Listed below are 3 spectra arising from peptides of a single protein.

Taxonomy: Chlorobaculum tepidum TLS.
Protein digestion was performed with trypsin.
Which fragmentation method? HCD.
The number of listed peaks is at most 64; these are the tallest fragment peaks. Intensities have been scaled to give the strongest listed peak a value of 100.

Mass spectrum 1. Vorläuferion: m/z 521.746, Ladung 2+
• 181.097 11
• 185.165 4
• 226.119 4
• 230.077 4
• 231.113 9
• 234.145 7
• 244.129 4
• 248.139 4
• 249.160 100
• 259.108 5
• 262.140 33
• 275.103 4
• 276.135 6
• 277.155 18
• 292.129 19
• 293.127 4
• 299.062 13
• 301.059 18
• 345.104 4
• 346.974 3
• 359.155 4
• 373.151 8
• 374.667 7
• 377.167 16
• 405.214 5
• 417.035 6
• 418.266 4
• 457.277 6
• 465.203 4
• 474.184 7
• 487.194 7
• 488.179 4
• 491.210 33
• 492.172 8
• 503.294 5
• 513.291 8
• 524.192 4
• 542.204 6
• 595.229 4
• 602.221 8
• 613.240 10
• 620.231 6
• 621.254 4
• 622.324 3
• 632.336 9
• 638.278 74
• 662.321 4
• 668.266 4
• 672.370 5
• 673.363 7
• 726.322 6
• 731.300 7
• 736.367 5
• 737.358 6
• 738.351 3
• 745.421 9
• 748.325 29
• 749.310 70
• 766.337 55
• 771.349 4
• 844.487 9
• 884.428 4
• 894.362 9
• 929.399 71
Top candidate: IYQFNDDK (99%)
Interpreted peaks: int ND at 230.077, y2-H2O at 244.129, int QF-CO at 248.139, a2 at 249.160, y2 at 262.140, int QF at 276.135, b2 at 277.155, int YQ at 292.129, int NDD at 345.104, y3-H2O at 359.155, y6-H2O++ at 374.667, y3 at 377.167, b3 at 405.214, y7++ at 465.203, y4-NH3 at 474.184, y4 at 491.210, int FNDD at 492.172, y5-NH3 at 621.254, y5 at 638.278, y6-H2O at 748.325, y6-NH3 at 749.310, y6 at 766.337, y7 at 929.399
Likely interfering peptide: QAVIESAAVR (2+, m/z 522.30): y5 at 503.294, y6 at 632.336, y7 at 745.421, y8 at 844.487

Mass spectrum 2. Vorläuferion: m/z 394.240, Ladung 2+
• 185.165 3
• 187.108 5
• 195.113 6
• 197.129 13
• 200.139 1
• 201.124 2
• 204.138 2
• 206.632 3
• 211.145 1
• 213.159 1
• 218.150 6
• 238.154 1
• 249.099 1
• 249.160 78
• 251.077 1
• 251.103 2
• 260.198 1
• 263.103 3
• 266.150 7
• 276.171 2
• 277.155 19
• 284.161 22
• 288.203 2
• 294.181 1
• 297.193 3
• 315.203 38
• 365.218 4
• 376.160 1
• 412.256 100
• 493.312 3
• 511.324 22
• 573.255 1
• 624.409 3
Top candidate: YIVPPAK (99%)
Interpreted peaks: int IV-CO at 185.165, int PP at 195.113, int VP at 197.129, y2-H2O at 200.139, y2-NH3 at 201.124, y4++ at 206.632, int IV at 213.159, y2 at 218.150, a2 at 249.160, int PPA at 266.150, b2 at 277.155, int VPP at 294.181, y3-H2O at 297.193, y3 at 315.203, int VPPA at 365.218, y4 at 412.256, y5 at 511.324, y6 at 624.409

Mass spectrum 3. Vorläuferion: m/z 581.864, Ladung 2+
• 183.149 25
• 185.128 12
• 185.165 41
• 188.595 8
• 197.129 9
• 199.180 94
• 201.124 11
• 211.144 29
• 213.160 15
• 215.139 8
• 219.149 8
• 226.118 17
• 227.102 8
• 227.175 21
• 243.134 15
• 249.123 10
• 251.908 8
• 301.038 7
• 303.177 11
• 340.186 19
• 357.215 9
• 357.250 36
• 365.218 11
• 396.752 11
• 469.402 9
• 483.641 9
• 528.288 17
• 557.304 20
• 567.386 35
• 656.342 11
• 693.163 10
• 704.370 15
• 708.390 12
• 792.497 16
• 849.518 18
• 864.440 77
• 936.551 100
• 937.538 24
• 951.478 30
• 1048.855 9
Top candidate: IISGPQPLPLK (99%)
Interpreted peaks: a2 at 199.180, b2 at 227.175, y3 at 357.250, y7++ at 396.752, y5 at 567.386, y7 at 792.497, y8 at 849.518, y9 at 936.551

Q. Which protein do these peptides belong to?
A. Cytochrome b6-f complex iron-sulfur subunit (petC, Q9F722).

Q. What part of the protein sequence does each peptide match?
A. YIVPPAK (71-77), IYQFNDDK (100-107), IISGPQPLPLK (155-165).

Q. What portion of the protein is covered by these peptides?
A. They account for 26 of the protein's 181 residues (14%).